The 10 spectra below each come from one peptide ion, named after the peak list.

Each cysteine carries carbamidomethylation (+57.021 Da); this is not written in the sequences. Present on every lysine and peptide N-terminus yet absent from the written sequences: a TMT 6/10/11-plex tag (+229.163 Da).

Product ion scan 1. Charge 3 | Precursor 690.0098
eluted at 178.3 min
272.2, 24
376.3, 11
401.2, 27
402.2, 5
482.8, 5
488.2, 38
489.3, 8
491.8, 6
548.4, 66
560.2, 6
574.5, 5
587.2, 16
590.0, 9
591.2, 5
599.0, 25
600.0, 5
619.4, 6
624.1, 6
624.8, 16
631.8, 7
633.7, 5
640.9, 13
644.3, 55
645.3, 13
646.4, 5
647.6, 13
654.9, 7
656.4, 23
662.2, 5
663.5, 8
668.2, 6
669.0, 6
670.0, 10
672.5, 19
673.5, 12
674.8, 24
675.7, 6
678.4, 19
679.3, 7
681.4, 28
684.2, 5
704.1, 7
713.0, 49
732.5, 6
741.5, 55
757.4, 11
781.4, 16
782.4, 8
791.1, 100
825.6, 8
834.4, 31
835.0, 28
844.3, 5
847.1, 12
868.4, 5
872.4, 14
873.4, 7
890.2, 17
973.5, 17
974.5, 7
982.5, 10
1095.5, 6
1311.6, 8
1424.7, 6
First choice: DYCLSNLTDIGVSEPR
Probability correct: 0.99
Ions assigned:
272.2, 24 <y2>
376.3, 11 <?>
401.2, 27 <y3>
402.2, 5 <y3 13C>
482.8, 5 <?>
488.2, 38 <y4>
489.3, 8 <y4 13C>
491.8, 6 <b6 2+>
548.4, 66 <b7 2+>
560.2, 6 <?>
574.5, 5 <?>
587.2, 16 <y5>
590.0, 9 <b8-H2O 2+>
591.2, 5 <?>
599.0, 25 <b8 2+>
600.0, 5 <?>
619.4, 6 <?>
624.1, 6 <?>
624.8, 16 <?>
631.8, 7 <?>
633.7, 5 <?>
640.9, 13 <?>
644.3, 55 <y6>
645.3, 13 <y6 13C>
646.4, 5 <?>
647.6, 13 <b9-H2O 2+>
654.9, 7 <?>
656.4, 23 <b9 2+>
662.2, 5 <?>
663.5, 8 <?>
668.2, 6 <b3>
669.0, 6 <?>
670.0, 10 <?>
672.5, 19 <?>
673.5, 12 <?>
674.8, 24 <?>
675.7, 6 <?>
678.4, 19 <?>
679.3, 7 <?>
681.4, 28 <?>
684.2, 5 <p-H2O 3+>
704.1, 7 <b10-H2O 2+>
713.0, 49 <b10 2+>
732.5, 6 <b11-H2O 2+>
741.5, 55 <b11 2+>
757.4, 11 <y7>
781.4, 16 <?>
782.4, 8 <?>
791.1, 100 <b12 2+>
825.6, 8 <?>
834.4, 31 <b13 2+>
835.0, 28 <?>
844.3, 5 <?>
847.1, 12 <?>
868.4, 5 <b5>
872.4, 14 <y8>
873.4, 7 <y8 13C>
890.2, 17 <b14-H2O 2+>
973.5, 17 <y9>
974.5, 7 <y9 13C>
982.5, 10 <b6>
1095.5, 6 <b7>
1311.6, 8 <b9>
1424.7, 6 <b10>

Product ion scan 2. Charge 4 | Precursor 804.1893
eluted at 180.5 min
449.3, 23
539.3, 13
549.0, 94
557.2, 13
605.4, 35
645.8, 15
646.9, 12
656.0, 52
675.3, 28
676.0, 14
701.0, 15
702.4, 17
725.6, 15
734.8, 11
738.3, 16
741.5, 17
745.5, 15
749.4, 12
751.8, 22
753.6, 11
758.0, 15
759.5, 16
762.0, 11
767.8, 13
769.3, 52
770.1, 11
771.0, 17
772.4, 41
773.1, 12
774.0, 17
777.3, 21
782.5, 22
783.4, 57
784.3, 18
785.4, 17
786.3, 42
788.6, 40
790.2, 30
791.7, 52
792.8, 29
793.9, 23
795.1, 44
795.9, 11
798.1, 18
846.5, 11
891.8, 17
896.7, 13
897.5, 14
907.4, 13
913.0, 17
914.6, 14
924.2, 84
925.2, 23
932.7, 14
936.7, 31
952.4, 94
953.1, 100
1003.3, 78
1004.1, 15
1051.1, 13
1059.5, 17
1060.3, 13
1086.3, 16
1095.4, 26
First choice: TPEIQVQALTGPNQGITEILMNRPHAR
Probability correct: 0.90
Ions assigned:
449.3, 23 <?>
539.3, 13 <b3-H2O>
549.0, 94 <?>
557.2, 13 <b3>
605.4, 35 <?>
645.8, 15 <?>
646.9, 12 <?>
656.0, 52 <?>
675.3, 28 <?>
676.0, 14 <?>
701.0, 15 <?>
702.4, 17 <?>
725.6, 15 <?>
734.8, 11 <?>
738.3, 16 <?>
741.5, 17 <?>
745.5, 15 <?>
749.4, 12 <?>
751.8, 22 <?>
753.6, 11 <?>
758.0, 15 <?>
759.5, 16 <?>
762.0, 11 <?>
767.8, 13 <?>
769.3, 52 <?>
770.1, 11 <?>
771.0, 17 <?>
772.4, 41 <?>
773.1, 12 <?>
774.0, 17 <?>
777.3, 21 <?>
782.5, 22 <?>
783.4, 57 <?>
784.3, 18 <?>
785.4, 17 <?>
786.3, 42 <?>
788.6, 40 <?>
790.2, 30 <b13 2+>
791.7, 52 <?>
792.8, 29 <?>
793.9, 23 <?>
795.1, 44 <?>
795.9, 11 <?>
798.1, 18 <?>
846.5, 11 <?>
891.8, 17 <?>
896.7, 13 <?>
897.5, 14 <b6>
907.4, 13 <?>
913.0, 17 <?>
914.6, 14 <?>
924.2, 84 <y16 2+>
925.2, 23 <?>
932.7, 14 <?>
936.7, 31 <?>
952.4, 94 <y17 2+>
953.1, 100 <?>
1003.3, 78 <y18 2+>
1004.1, 15 <?>
1051.1, 13 <?>
1059.5, 17 <?>
1060.3, 13 <?>
1086.3, 16 <?>
1095.4, 26 <y20 2+>

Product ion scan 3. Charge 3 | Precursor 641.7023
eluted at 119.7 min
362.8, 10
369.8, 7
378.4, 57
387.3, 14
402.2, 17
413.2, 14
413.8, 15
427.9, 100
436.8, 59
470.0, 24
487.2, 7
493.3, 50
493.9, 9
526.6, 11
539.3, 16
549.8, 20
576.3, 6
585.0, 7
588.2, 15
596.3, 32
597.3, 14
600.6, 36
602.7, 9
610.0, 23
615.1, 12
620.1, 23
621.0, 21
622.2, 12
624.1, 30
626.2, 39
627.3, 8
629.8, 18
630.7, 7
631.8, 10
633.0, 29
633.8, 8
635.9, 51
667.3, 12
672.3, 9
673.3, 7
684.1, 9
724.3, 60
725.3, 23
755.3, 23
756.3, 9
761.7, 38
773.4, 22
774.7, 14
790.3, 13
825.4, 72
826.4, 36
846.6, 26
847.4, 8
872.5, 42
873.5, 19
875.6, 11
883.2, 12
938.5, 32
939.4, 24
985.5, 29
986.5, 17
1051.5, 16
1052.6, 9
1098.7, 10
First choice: SVAGQTVLITGAGHGIGR
Probability correct: 0.99
Ions assigned:
362.8, 10 <y8 2+>
369.8, 7 <?>
378.4, 57 <?>
387.3, 14 <?>
402.2, 17 <y4>
413.2, 14 <y9 2+>
413.8, 15 <?>
427.9, 100 <?>
436.8, 59 <b7 2+>
470.0, 24 <y10 2+>
487.2, 7 <b3>
493.3, 50 <?>
493.9, 9 <?>
526.6, 11 <?>
539.3, 16 <y5>
549.8, 20 <b9 2+>
576.3, 6 <y12 2+>
585.0, 7 <?>
588.2, 15 <?>
596.3, 32 <y6>
597.3, 14 <y6 13C>
600.6, 36 <b10 2+>
602.7, 9 <?>
610.0, 23 <?>
615.1, 12 <?>
620.1, 23 <?>
621.0, 21 <?>
622.2, 12 <?>
624.1, 30 <?>
626.2, 39 <y13 2+>
627.3, 8 <?>
629.8, 18 <?>
630.7, 7 <?>
631.8, 10 <?>
633.0, 29 <?>
633.8, 8 <?>
635.9, 51 <p-H2O 3+>
667.3, 12 <y7>
672.3, 9 <b5>
673.3, 7 <?>
684.1, 9 <?>
724.3, 60 <y8>
725.3, 23 <y8 13C>
755.3, 23 <b6-H2O>
756.3, 9 <b6-H2O 13C>
761.7, 38 <b14 2+>
773.4, 22 <b6>
774.7, 14 <?>
790.3, 13 <?>
825.4, 72 <y9>
826.4, 36 <y9 13C>
846.6, 26 <b16 2+>
847.4, 8 <?>
872.5, 42 <b7>
873.5, 19 <b7 13C>
875.6, 11 <?>
883.2, 12 <?>
938.5, 32 <y10>
939.4, 24 <y10 13C>
985.5, 29 <b8>
986.5, 17 <b8 13C>
1051.5, 16 <y11>
1052.6, 9 <y11 13C>
1098.7, 10 <b9>

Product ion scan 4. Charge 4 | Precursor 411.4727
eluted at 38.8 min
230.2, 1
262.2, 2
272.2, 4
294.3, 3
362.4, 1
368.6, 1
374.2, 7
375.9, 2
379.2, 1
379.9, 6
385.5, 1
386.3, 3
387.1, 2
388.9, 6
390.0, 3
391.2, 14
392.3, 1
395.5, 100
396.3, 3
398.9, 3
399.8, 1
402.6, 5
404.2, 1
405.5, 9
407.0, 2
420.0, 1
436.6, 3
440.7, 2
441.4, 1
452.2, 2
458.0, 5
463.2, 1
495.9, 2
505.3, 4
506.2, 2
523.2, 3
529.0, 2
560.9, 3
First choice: M(ox)EQEKHNPR
Probability correct: 0.99
Ions assigned:
230.2, 1 <?>
262.2, 2 <y4 2+>
272.2, 4 <y2>
294.3, 3 <?>
362.4, 1 <?>
368.6, 1 <?>
374.2, 7 <?>
375.9, 2 <?>
379.2, 1 <?>
379.9, 6 <?>
385.5, 1 <?>
386.3, 3 <y3>
387.1, 2 <?>
388.9, 6 <?>
390.0, 3 <?>
391.2, 14 <?>
392.3, 1 <?>
395.5, 100 <?>
396.3, 3 <?>
398.9, 3 <?>
399.8, 1 <?>
402.6, 5 <?>
404.2, 1 <?>
405.5, 9 <?>
407.0, 2 <?>
420.0, 1 <?>
436.6, 3 <?>
440.7, 2 <?>
441.4, 1 <?>
452.2, 2 <?>
458.0, 5 <?>
463.2, 1 <?>
495.9, 2 <?>
505.3, 4 <?>
506.2, 2 <?>
523.2, 3 <y4>
529.0, 2 <?>
560.9, 3 <?>

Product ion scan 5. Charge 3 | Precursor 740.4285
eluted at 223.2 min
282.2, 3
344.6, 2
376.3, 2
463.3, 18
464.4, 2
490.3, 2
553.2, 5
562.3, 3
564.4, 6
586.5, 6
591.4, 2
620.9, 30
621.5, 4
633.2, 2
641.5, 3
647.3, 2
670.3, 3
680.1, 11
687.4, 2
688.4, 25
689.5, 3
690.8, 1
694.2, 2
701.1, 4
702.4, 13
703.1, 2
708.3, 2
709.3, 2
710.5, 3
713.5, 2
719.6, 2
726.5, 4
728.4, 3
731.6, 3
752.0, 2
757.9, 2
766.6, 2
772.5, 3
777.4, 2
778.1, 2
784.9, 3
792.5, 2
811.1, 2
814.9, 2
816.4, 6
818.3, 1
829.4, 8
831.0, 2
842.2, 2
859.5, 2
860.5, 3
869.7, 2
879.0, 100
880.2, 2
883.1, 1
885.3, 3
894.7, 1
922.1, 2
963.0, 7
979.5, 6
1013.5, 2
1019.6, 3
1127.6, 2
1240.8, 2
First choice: STVAALLQNLYQPTGGK
Probability correct: 0.90
Ions assigned:
282.2, 3 <?>
344.6, 2 <y5 2+>
376.3, 2 <?>
463.3, 18 <?>
464.4, 2 <?>
490.3, 2 <y3>
553.2, 5 <?>
562.3, 3 <?>
564.4, 6 <b9 2+>
586.5, 6 <?>
591.4, 2 <?>
620.9, 30 <b10 2+>
621.5, 4 <?>
633.2, 2 <?>
641.5, 3 <?>
647.3, 2 <?>
670.3, 3 <y5-H2O>
680.1, 11 <?>
687.4, 2 <?>
688.4, 25 <y5>
689.5, 3 <y5 13C>
690.8, 1 <?>
694.2, 2 <?>
701.1, 4 <?>
702.4, 13 <b11 2+>
703.1, 2 <?>
708.3, 2 <?>
709.3, 2 <?>
710.5, 3 <?>
713.5, 2 <?>
719.6, 2 <?>
726.5, 4 <?>
728.4, 3 <?>
731.6, 3 <?>
752.0, 2 <?>
757.9, 2 <?>
766.6, 2 <?>
772.5, 3 <b6>
777.4, 2 <?>
778.1, 2 <?>
784.9, 3 <?>
792.5, 2 <?>
811.1, 2 <?>
814.9, 2 <?>
816.4, 6 <?>
818.3, 1 <?>
829.4, 8 <?>
831.0, 2 <?>
842.2, 2 <?>
859.5, 2 <?>
860.5, 3 <?>
869.7, 2 <?>
879.0, 100 <?>
880.2, 2 <?>
883.1, 1 <?>
885.3, 3 <?>
894.7, 1 <?>
922.1, 2 <?>
963.0, 7 <?>
979.5, 6 <y7>
1013.5, 2 <b8>
1019.6, 3 <?>
1127.6, 2 <b9>
1240.8, 2 <b10>

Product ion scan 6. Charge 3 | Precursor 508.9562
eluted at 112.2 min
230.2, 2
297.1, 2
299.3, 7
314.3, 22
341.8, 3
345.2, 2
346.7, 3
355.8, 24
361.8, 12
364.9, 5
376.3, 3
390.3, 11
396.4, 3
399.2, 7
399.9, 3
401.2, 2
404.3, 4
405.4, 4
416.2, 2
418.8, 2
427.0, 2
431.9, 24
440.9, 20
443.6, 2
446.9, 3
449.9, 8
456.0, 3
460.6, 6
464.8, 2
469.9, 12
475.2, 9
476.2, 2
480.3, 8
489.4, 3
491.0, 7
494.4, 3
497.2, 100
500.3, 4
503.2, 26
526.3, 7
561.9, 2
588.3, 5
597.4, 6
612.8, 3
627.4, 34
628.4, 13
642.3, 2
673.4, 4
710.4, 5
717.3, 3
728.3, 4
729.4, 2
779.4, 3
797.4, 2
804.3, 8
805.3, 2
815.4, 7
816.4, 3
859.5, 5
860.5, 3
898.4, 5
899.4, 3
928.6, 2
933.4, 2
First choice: HTELSTPELLR
Probability correct: 0.99
Ions assigned:
230.2, 2 <?>
297.1, 2 <?>
299.3, 7 <?>
314.3, 22 <y5 2+>
341.8, 3 <?>
345.2, 2 <?>
346.7, 3 <?>
355.8, 24 <b4 2+ or y6-H2O 2+>
361.8, 12 <?>
364.9, 5 <y6 2+>
376.3, 3 <?>
390.3, 11 <b5-H2O 2+>
396.4, 3 <?>
399.2, 7 <?>
399.9, 3 <?>
401.2, 2 <?>
404.3, 4 <?>
405.4, 4 <?>
416.2, 2 <?>
418.8, 2 <?>
427.0, 2 <?>
431.9, 24 <?>
440.9, 20 <b6-H2O 2+>
443.6, 2 <?>
446.9, 3 <?>
449.9, 8 <b6 2+>
456.0, 3 <?>
460.6, 6 <?>
464.8, 2 <y8 2+>
469.9, 12 <?>
475.2, 9 <?>
476.2, 2 <?>
480.3, 8 <?>
489.4, 3 <?>
491.0, 7 <?>
494.4, 3 <?>
497.2, 100 <?>
500.3, 4 <?>
503.2, 26 <p-H2O 3+>
526.3, 7 <?>
561.9, 2 <?>
588.3, 5 <?>
597.4, 6 <b3>
612.8, 3 <?>
627.4, 34 <y5>
628.4, 13 <y5 13C>
642.3, 2 <?>
673.4, 4 <?>
710.4, 5 <b4>
717.3, 3 <?>
728.3, 4 <y6>
729.4, 2 <y6 13C>
779.4, 3 <?>
797.4, 2 <?>
804.3, 8 <?>
805.3, 2 <?>
815.4, 7 <y7>
816.4, 3 <y7 13C>
859.5, 5 <?>
860.5, 3 <?>
898.4, 5 <b6>
899.4, 3 <b6 13C>
928.6, 2 <y8>
933.4, 2 <?>

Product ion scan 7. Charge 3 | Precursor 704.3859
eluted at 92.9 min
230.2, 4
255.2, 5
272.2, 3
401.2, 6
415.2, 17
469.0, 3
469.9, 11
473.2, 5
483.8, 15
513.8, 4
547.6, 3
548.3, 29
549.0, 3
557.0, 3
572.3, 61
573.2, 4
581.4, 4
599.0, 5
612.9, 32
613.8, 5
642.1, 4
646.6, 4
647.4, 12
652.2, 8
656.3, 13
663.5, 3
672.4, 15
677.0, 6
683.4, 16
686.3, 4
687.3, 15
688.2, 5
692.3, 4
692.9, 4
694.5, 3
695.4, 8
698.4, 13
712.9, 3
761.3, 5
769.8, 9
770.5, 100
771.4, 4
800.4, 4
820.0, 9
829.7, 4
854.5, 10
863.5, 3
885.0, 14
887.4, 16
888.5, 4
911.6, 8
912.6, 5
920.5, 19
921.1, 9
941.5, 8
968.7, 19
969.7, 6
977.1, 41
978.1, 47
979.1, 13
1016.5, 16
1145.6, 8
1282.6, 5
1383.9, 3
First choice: IKEHEESLDVSNPR
Probability correct: 0.99
Ions assigned:
230.2, 4 <?>
255.2, 5 <y2-NH3>
272.2, 3 <y2>
401.2, 6 <?>
415.2, 17 <b3 2+>
469.0, 3 <?>
469.9, 11 <?>
473.2, 5 <y4>
483.8, 15 <b4 2+>
513.8, 4 <?>
547.6, 3 <?>
548.3, 29 <b5 2+>
549.0, 3 <?>
557.0, 3 <?>
572.3, 61 <y5>
573.2, 4 <?>
581.4, 4 <?>
599.0, 5 <?>
612.9, 32 <b6 2+>
613.8, 5 <?>
642.1, 4 <y11 2+>
646.6, 4 <?>
647.4, 12 <b7-H2O 2+>
652.2, 8 <?>
656.3, 13 <b7 2+>
663.5, 3 <?>
672.4, 15 <a2>
677.0, 6 <?>
683.4, 16 <b2-NH3>
686.3, 4 <?>
687.3, 15 <y6>
688.2, 5 <y6 13C>
692.3, 4 <?>
692.9, 4 <?>
694.5, 3 <?>
695.4, 8 <?>
698.4, 13 <p-H2O 3+>
712.9, 3 <b8 2+>
761.3, 5 <?>
769.8, 9 <?>
770.5, 100 <b9 2+>
771.4, 4 <?>
800.4, 4 <y7>
820.0, 9 <b10 2+>
829.7, 4 <b3>
854.5, 10 <b11-H2O 2+>
863.5, 3 <b11 2+>
885.0, 14 <y13 2+>
887.4, 16 <y8>
888.5, 4 <y8 13C>
911.6, 8 <b12-H2O 2+>
912.6, 5 <?>
920.5, 19 <b12 2+>
921.1, 9 <?>
941.5, 8 <?>
968.7, 19 <?>
969.7, 6 <?>
977.1, 41 <?>
978.1, 47 <?>
979.1, 13 <?>
1016.5, 16 <y9>
1145.6, 8 <y10>
1282.6, 5 <y11>
1383.9, 3 <?>

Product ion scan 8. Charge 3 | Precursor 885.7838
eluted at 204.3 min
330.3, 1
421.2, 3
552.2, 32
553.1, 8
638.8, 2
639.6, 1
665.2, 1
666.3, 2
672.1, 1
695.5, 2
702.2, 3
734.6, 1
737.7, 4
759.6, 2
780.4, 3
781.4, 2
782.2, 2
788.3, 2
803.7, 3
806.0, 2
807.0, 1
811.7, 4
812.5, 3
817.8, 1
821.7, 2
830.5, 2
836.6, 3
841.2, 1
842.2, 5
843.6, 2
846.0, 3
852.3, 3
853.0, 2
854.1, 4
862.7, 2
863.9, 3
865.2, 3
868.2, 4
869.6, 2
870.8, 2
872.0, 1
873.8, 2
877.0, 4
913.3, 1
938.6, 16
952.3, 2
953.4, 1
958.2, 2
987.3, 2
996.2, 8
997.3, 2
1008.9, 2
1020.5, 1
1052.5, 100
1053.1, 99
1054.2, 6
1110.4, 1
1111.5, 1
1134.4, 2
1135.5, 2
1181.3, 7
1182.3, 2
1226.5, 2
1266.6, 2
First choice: YGPM(ox)EEPQVIEKDLPCYL
Probability correct: 0.90
Ions assigned:
330.3, 1 <?>
421.2, 3 <?>
552.2, 32 <y4>
553.1, 8 <y4 13C>
638.8, 2 <b9 2+>
639.6, 1 <?>
665.2, 1 <?>
666.3, 2 <?>
672.1, 1 <?>
695.5, 2 <b10 2+>
702.2, 3 <?>
734.6, 1 <?>
737.7, 4 <?>
759.6, 2 <?>
780.4, 3 <y6>
781.4, 2 <y6 13C>
782.2, 2 <?>
788.3, 2 <?>
803.7, 3 <?>
806.0, 2 <?>
807.0, 1 <?>
811.7, 4 <?>
812.5, 3 <?>
817.8, 1 <?>
821.7, 2 <?>
830.5, 2 <?>
836.6, 3 <?>
841.2, 1 <?>
842.2, 5 <?>
843.6, 2 <?>
846.0, 3 <?>
852.3, 3 <?>
853.0, 2 <?>
854.1, 4 <?>
862.7, 2 <?>
863.9, 3 <?>
865.2, 3 <?>
868.2, 4 <?>
869.6, 2 <?>
870.8, 2 <?>
872.0, 1 <?>
873.8, 2 <?>
877.0, 4 <?>
913.3, 1 <?>
938.6, 16 <b12 2+>
952.3, 2 <b6>
953.4, 1 <b6 13C>
958.2, 2 <?>
987.3, 2 <?>
996.2, 8 <b13 2+>
997.3, 2 <?>
1008.9, 2 <?>
1020.5, 1 <?>
1052.5, 100 <b14 2+>
1053.1, 99 <?>
1054.2, 6 <?>
1110.4, 1 <?>
1111.5, 1 <?>
1134.4, 2 <?>
1135.5, 2 <?>
1181.3, 7 <b16 2+>
1182.3, 2 <?>
1226.5, 2 <?>
1266.6, 2 <?>

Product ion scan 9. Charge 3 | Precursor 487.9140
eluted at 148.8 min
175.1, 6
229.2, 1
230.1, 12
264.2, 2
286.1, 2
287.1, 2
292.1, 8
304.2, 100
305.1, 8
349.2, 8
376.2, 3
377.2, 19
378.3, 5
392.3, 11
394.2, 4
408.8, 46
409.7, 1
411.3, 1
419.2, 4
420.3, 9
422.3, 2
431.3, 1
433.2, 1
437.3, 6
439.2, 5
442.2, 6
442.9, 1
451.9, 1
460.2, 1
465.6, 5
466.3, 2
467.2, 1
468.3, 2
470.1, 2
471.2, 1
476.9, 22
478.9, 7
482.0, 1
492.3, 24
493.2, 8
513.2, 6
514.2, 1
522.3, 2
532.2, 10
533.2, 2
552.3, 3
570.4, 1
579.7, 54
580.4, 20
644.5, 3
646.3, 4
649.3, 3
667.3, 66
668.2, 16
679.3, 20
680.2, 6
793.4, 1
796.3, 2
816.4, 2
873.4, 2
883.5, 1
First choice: FDPGHFLDER
Probability correct: 0.99
Ions assigned:
175.1, 6 <y1>
229.2, 1 <?>
230.1, 12 <?>
264.2, 2 <?>
286.1, 2 <y2-H2O>
287.1, 2 <?>
292.1, 8 <?>
304.2, 100 <y2>
305.1, 8 <?>
349.2, 8 <a1>
376.2, 3 <?>
377.2, 19 <b1>
378.3, 5 <b1 13C>
392.3, 11 <b5 2+>
394.2, 4 <?>
408.8, 46 <y6 2+>
409.7, 1 <?>
411.3, 1 <?>
419.2, 4 <y3>
420.3, 9 <?>
422.3, 2 <?>
431.3, 1 <?>
433.2, 1 <?>
437.3, 6 <y7 2+>
439.2, 5 <?>
442.2, 6 <?>
442.9, 1 <?>
451.9, 1 <?>
460.2, 1 <?>
465.6, 5 <?>
466.3, 2 <?>
467.2, 1 <?>
468.3, 2 <?>
470.1, 2 <?>
471.2, 1 <?>
476.9, 22 <y8-H2O 2+>
478.9, 7 <?>
482.0, 1 <?>
492.3, 24 <b2>
493.2, 8 <b2 13C>
513.2, 6 <b7-H2O 2+>
514.2, 1 <?>
522.3, 2 <?>
532.2, 10 <y4>
533.2, 2 <y4 13C>
552.3, 3 <?>
570.4, 1 <?>
579.7, 54 <b8 2+>
580.4, 20 <?>
644.5, 3 <b9 2+>
646.3, 4 <b4>
649.3, 3 <?>
667.3, 66 <?>
668.2, 16 <?>
679.3, 20 <y5>
680.2, 6 <y5 13C>
793.4, 1 <?>
796.3, 2 <?>
816.4, 2 <y6>
873.4, 2 <y7>
883.5, 1 <?>

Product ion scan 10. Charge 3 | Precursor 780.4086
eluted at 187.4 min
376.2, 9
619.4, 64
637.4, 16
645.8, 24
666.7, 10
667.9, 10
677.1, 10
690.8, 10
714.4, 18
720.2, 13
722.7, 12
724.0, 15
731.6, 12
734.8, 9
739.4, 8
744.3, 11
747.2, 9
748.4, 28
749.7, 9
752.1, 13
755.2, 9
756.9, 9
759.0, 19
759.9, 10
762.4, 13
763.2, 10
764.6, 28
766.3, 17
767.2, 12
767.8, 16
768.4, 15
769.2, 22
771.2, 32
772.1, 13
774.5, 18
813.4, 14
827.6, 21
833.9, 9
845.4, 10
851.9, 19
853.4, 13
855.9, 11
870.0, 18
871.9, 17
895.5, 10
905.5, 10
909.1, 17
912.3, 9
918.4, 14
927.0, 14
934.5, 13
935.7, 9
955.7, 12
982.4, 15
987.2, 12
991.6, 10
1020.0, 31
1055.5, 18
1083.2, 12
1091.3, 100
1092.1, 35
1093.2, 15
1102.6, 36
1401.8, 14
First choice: AWNLICDVSREEFNK
Probability correct: 0.99
Ions assigned:
376.2, 9 <y1>
619.4, 64 <y8 2+ or y3-H2O>
637.4, 16 <y3>
645.8, 24 <?>
666.7, 10 <?>
667.9, 10 <?>
677.1, 10 <y9 2+>
690.8, 10 <?>
714.4, 18 <b4>
720.2, 13 <?>
722.7, 12 <?>
724.0, 15 <?>
731.6, 12 <?>
734.8, 9 <?>
739.4, 8 <?>
744.3, 11 <?>
747.2, 9 <?>
748.4, 28 <?>
749.7, 9 <?>
752.1, 13 <?>
755.2, 9 <?>
756.9, 9 <y10 2+>
759.0, 19 <?>
759.9, 10 <?>
762.4, 13 <?>
763.2, 10 <?>
764.6, 28 <?>
766.3, 17 <y4>
767.2, 12 <?>
767.8, 16 <?>
768.4, 15 <?>
769.2, 22 <?>
771.2, 32 <?>
772.1, 13 <?>
774.5, 18 <p-H2O 3+>
813.4, 14 <y11 2+>
827.6, 21 <?>
833.9, 9 <?>
845.4, 10 <?>
851.9, 19 <b12 2+>
853.4, 13 <?>
855.9, 11 <?>
870.0, 18 <y12 2+>
871.9, 17 <?>
895.5, 10 <y5>
905.5, 10 <?>
909.1, 17 <?>
912.3, 9 <?>
918.4, 14 <?>
927.0, 14 <y13 2+>
934.5, 13 <?>
935.7, 9 <?>
955.7, 12 <?>
982.4, 15 <b14 2+>
987.2, 12 <?>
991.6, 10 <?>
1020.0, 31 <y14 2+>
1055.5, 18 <?>
1083.2, 12 <?>
1091.3, 100 <?>
1092.1, 35 <?>
1093.2, 15 <?>
1102.6, 36 <b7>
1401.8, 14 <?>

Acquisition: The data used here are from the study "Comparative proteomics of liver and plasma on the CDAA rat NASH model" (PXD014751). The sample was sourced from Rattus norvegicus. Sample details: strain: Han Wistar (RjHan:WI); time: 12 weeks on diet; diet: CDAA and CSAA animals mixed in one TMT plex. Cleaved with trypsin. Instrument = Orbitrap Fusion Lumos; fragmentation = CID. Fragment masses are of low resolution, good to about 0.5 m/z.